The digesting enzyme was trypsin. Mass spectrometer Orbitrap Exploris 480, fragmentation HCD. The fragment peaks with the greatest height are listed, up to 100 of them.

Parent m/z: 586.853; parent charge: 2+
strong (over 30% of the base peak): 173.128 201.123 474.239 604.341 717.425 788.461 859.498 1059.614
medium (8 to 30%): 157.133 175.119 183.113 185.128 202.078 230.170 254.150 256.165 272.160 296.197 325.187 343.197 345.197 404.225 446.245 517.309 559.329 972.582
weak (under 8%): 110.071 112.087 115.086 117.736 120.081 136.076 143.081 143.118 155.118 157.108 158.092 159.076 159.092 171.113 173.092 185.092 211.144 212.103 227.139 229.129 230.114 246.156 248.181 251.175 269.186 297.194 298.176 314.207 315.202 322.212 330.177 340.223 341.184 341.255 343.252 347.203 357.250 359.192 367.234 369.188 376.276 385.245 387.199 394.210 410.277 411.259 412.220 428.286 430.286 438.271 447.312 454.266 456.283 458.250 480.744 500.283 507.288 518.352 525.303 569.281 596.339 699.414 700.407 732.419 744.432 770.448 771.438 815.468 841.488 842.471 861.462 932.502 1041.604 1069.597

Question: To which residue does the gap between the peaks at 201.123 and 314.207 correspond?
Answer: The spacing comes out at 113.084. That corresponds to leucine or isoleucine (L/I), residue mass 113.084.

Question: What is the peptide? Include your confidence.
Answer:
  ISIAALSLGTAR (0.99)

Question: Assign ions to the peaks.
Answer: 859.50 y9, 788.46 y8, 604.34 y6, 717.43 y7, 201.12 b2, 1059.61 y11, 173.13 a2, 296.20 b3-18, 972.58 y10, 272.16 int. SIA, 175.12 y1, 404.23 y4, 517.31 y5, 343.20 int. SIAA, 185.13 int. IA, 256.17 int. IAA, 157.13 int. IA-28, 183.11 b2-18, 254.15 int. SIA-18, 438.27 b5-18, 387.20 y4-17, 314.21 b3, 841.49 y9-18, 385.25 b4, 456.28 b5, 229.13 y2-17, 246.16 y2, 367.23 b4-18, 143.12 int. LG-28, 500.28 y5-17, 158.09 y1-17, 143.08 int. AA, 115.09 int. AA-28, 347.20 y3, 699.41 y7-18, 212.10 int. GTA-18, 770.45 y8-18, 330.18 y3-17, 1041.60 y11-18, 428.29 a5, 112.09 Imm-R-17, 357.25 a4, 842.47 y9-17, 771.44 y8-17, 171.11 int. LG, 359.19 int. SLGT, 230.11 int. GTA, 159.08 int. GT, 173.09 int. TA, 157.11 y1-18